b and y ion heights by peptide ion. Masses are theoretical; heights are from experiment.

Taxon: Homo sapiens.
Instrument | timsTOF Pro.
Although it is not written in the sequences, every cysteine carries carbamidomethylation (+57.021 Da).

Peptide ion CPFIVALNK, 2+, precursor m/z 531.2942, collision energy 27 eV
261.156 77 y2
374.240 28 y3
405.159 100 b3
445.277 88 y4
518.243 24 b4
544.345 45 y5
617.312 19 b5
657.429 11 y6
688.349 89 b6
801.433 39 b7
804.498 79 y7
901.551 42 y8

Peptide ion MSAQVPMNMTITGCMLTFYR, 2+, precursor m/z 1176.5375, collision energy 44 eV
418.175 100 b4
485.251 46 y3
517.244 82 b5
586.298 29 y4
699.382 12 y5
745.337 15 b7
830.423 57 y6
1047.475 38 y8
1091.468 46 b10
1148.523 72 y9
1204.552 67 b11
1261.607 12 y10
1362.621 32 b13

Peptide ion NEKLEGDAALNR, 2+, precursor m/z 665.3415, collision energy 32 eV
544.320 79 y5
716.369 100 y7
845.411 25 y8
958.495 36 y9
1086.590 42 y10

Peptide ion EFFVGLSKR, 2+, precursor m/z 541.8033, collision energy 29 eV
277.118 51 b2
303.214 34 y2
390.246 80 y3
424.187 72 b3
503.330 78 y4
523.255 15 b4
560.352 100 y5
659.420 66 y6
806.488 66 y7
908.488 24 b8

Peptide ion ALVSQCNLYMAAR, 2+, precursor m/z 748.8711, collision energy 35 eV
185.128 54 b2
284.197 52 b3
317.193 50 y3
448.234 55 y4
499.287 26 b5
611.297 100 y5
659.318 24 b6
724.381 35 y6
773.361 23 b7
838.424 41 y7
886.445 48 b8
998.455 33 y8
1126.513 34 y9
1180.549 48 b10
1213.545 21 y10
1312.614 72 y11

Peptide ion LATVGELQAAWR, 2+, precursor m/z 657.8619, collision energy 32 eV
286.176 17 b3
361.198 59 y2
432.235 57 y3
442.266 63 b5
503.272 85 y4
631.331 86 y5
684.393 50 b7
744.415 26 y6
812.451 8 b8
873.458 67 y7
930.479 100 y8
1029.548 79 y9
1130.595 42 y10
1201.632 44 y11

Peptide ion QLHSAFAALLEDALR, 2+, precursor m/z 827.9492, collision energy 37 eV
359.240 58 y3
379.209 56 b3
466.241 39 b4
474.267 25 y4
537.278 29 b5
603.310 42 y5
684.346 100 b6
716.394 72 y6
755.383 9 b7
826.421 44 b8
829.478 10 y7
900.515 39 y8
939.505 9 b9
971.552 56 y9
1052.589 22 b10
1118.620 29 y10
1181.631 24 b11
1189.658 28 y11
1276.690 29 y12
1413.749 22 y13

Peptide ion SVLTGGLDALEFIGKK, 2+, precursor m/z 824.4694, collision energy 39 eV
275.208 54 y2
300.192 66 b3
332.229 11 y3
401.239 76 b4
445.313 41 y4
458.261 59 b5
515.282 53 b6
592.382 80 y5
628.366 27 b7
721.424 100 y6
743.393 40 b8
814.430 52 b9
834.508 28 y7
905.545 37 y8
927.515 28 b10
1020.572 61 y9
1133.656 30 y10
1190.678 52 y11
1247.699 71 y12
1316.710 63 b13
1348.747 70 y13
1461.831 11 y14
1560.900 45 y15

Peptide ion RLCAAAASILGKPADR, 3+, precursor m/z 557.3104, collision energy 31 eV
286.652 36 b5²⁺
290.146 29 y2
357.689 48 b7²⁺
378.722 11 y7²⁺
401.205 13 b8²⁺
430.223 30 b3
458.236 100 y4
501.260 37 b4
514.289 25 b10²⁺
572.297 25 b5
586.331 30 y5
643.334 14 b6
643.352 81 y6
714.372 27 b7
748.406 27 b15²⁺
756.436 61 y7
801.404 52 b8
869.520 28 y8
914.488 29 b9
956.552 12 y9
1027.572 18 b10
1027.589 29 y10
1084.593 13 b11

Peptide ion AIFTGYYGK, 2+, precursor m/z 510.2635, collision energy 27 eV
332.197 27 b3
367.198 29 y3
530.261 30 y4
587.282 60 y5
688.330 61 y6
816.393 25 b7
835.398 100 y7
873.414 30 b8

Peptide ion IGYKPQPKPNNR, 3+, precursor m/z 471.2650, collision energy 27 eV
403.205 49 y3
462.271 24 b4
475.762 100 y8²⁺
500.258 50 y4
539.809 55 y9²⁺
621.341 9 y10²⁺
628.353 7 y5
649.852 63 y11²⁺
725.405 18 y6
950.517 50 y8